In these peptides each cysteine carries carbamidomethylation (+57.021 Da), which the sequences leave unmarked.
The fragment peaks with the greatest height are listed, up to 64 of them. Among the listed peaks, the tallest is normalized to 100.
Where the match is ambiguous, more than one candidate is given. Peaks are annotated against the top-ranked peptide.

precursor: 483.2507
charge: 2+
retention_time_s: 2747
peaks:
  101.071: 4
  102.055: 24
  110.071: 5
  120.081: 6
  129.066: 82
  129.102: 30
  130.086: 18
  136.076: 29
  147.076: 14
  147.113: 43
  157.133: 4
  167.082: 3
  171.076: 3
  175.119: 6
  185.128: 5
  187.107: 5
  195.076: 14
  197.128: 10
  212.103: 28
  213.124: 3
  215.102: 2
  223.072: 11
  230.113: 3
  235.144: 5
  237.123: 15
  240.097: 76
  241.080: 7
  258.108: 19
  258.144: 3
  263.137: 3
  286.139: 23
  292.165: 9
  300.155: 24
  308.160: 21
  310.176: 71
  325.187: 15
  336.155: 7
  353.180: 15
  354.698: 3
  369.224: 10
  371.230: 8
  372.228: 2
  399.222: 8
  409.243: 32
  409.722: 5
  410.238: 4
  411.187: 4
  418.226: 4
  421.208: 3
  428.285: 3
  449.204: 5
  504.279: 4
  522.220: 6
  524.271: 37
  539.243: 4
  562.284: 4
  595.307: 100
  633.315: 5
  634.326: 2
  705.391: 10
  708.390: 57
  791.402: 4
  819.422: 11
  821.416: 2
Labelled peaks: 147.11 = y1 | 310.18 = y2 | 409.24 = y3 | 524.27 = y4 | 595.31 = y5 | 708.39 = y6 | 354.70 = y6^2 | 258.11 = b2 | 129.10 = y1-H2O | 130.09 = y1-NH3 | 292.17 = y2-H2O | 819.42 = y7-NH3 | 409.72 = y7-H2O^2 | 240.10 = b2-H2O | 241.08 = b2-NH3 | 353.18 = b3-H2O | 539.24 = b5-H2O | 102.06 = a1 | 230.11 = a2 | 157.13 = internal IA-CO | 185.13 = internal IA | 187.11 = internal DV-CO | 215.10 = internal DV | 235.14 = internal VY-CO | 263.14 = internal VY | 286.14 = internal ADV | 300.16 = internal IAD | 399.22 = internal IADV | 449.20 = internal ADVY | 101.07 = imm. Q | 136.08 = imm. Y
Interpretation: EQIADVYK, 99%
Chemical formula: C43H68N10O15
Calculated mass: 964.4866 Da
Mass error: +0.3 ppm
Share of listed intensity explained: 68%
Backbone bonds with an ion: 6 of 7
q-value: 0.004
Neutral mass: 964.487 Da

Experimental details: Digest: trypsin. MS/MS on Q Exactive HF, fragmentation by HCD.